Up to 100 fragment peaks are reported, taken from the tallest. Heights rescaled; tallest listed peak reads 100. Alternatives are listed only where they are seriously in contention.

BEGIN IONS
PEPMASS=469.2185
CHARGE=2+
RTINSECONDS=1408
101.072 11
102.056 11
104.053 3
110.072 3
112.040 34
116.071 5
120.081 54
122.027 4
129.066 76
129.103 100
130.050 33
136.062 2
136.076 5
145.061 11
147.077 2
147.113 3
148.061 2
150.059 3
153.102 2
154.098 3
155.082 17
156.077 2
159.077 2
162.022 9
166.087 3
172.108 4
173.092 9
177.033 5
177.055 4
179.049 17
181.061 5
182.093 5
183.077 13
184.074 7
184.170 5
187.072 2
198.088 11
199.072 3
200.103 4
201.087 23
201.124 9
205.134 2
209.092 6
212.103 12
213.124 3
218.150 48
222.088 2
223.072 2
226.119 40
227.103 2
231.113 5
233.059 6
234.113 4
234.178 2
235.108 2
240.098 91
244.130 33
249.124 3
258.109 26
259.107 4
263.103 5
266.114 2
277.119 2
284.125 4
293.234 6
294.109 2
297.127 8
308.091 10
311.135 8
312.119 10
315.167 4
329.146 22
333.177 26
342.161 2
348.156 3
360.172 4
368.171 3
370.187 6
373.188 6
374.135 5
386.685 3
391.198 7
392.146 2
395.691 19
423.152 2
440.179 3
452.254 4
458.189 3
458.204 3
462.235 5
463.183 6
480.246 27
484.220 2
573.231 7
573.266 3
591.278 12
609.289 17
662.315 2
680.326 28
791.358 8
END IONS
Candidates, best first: {"[+42.0106]-SQAEFDKA": "99%"}
Molecular formula: C40H60N10O16; Calculated monoisotopic mass: 936.4189 Da; Matched intensity: 54%; Backbone bonds with an ion: 6 of 7; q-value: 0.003; Species: Mus musculus; Measured neutral mass: 936.422 Da; Order taken from the database: K7-A8
Interpreted peaks: y2 218.150, y3 333.177, y4 480.246, y5 609.289, y6 680.326, b1 130.050, b2 258.109, b3 329.146, b4 458.189, y2-NH3 201.124, y3-H2O 315.167, y4-H2O 462.235, y5-H2O 591.278, y6-H2O 662.315, y7-NH3 791.358, y7-H2O++ 395.691, b2-H2O 240.098, b3-H2O 311.135, b3-NH3 312.119, b4-H2O 440.179, a1 102.056, int(QA-CO) 172.108, int(AE-CO) 173.092, int(AE-H2O) 183.077, int(QA) 200.103, int(AE) 201.087, int(FD-CO) 235.108, int(DK) 244.130, int(EF-CO) 249.124, int(EF-H2O) 259.107, int(FD) 263.103, int(EF) 277.119, int(AEF) 348.156, int(EFD-H2O) 374.135, int(FDK) 391.198, int(EFD) 392.146, int(AEFD) 463.183, immonium Q 101.072, immonium F 120.081

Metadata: Species of origin: Mus musculus. Conditions of this sample: material: liver; strain: C57BL/KS; genotype: Lepr db/+; health: lean control; time: age 15 weeks. The workflow contained no protease digestion step. The fragments were produced by HCD.